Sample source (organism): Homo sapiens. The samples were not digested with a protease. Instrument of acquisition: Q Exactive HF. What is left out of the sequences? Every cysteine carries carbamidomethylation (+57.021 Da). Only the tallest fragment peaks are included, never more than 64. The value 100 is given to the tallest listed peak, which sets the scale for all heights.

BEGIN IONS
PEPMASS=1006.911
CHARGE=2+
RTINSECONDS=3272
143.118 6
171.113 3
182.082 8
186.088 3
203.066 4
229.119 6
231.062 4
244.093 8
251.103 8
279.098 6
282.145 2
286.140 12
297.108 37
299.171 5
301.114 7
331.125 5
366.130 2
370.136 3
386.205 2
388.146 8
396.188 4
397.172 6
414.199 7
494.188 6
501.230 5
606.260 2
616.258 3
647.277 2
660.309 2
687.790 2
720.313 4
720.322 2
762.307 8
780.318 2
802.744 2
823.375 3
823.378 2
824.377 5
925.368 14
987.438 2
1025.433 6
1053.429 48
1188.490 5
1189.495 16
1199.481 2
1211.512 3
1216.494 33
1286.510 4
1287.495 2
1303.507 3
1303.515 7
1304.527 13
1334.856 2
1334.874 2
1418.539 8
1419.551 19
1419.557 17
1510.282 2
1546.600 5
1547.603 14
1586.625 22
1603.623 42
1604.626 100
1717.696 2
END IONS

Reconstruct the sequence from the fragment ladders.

Given a precursor m/z of 1006.911 and a charge of 2+, the neutral mass equals 2011.807 Da.

b ladder from the N-terminus, baseline proton = 1.007:
b2 231.062: +230.055 = a mass that would fit D + D
b? 647.277: +416.215 = a stretch that the mass alone does not identify
b? 762.307: +115.030 = D
b? 925.368: +163.061 = Y
b? 1053.429: +128.061 = Q
b? 1216.494: +163.065 = Y
b? 1303.515: +87.021 = S
b? 1418.539: +115.024 = D
b? 1546.600: +128.061 = Q
b? 1603.623: +57.023 = G
The gap from the last b ion to the whole peptide (MH+, less water) is 391.18, which corresponds to a stretch that the mass alone does not identify

These steps get as far as <230.055><416.215>DYQYSDQG<391.18>, leaving the gaps open.

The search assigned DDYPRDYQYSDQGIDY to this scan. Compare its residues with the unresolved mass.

Gap 230.055 -> DD (230.054)
Gap 416.215 -> YPR (416.217)
Gap 391.18 -> IDY (391.174)
Total: 2011.807 Da calculated, 2011.807 Da from the precursor.

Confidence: confident
Peak annotations: {"y1": 182.082, "y2": 297.108, "b2": 231.062, "b5": 647.277, "b6": 762.307, "b7": 925.368, "b8": 1053.429, "b9": 1216.494, "b10": 1303.515, "b11": 1418.539, "b12": 1546.600, "b13": 1603.623, "y2-H2O": 279.098, "b9-NH3": 1199.481, "b10-NH3": 1286.510, "b13-NH3": 1586.625, "a2": 203.066, "a3": 366.130, "a8": 1025.433, "a9": 1188.490, "internal GI-CO": 143.118, "internal GI": 171.113, "internal QG": 186.088, "internal ID": 229.119, "internal DQ": 244.093, "internal YS": 251.103, "internal GID": 286.140, "internal QGI": 299.171, "internal DQG": 301.114, "internal SDQ": 331.125, "internal SDQG": 388.146, "internal DQGI": 414.199, "internal QYSD": 494.188, "internal PRDYQ": 660.309, "internal PRDYQY": 823.375}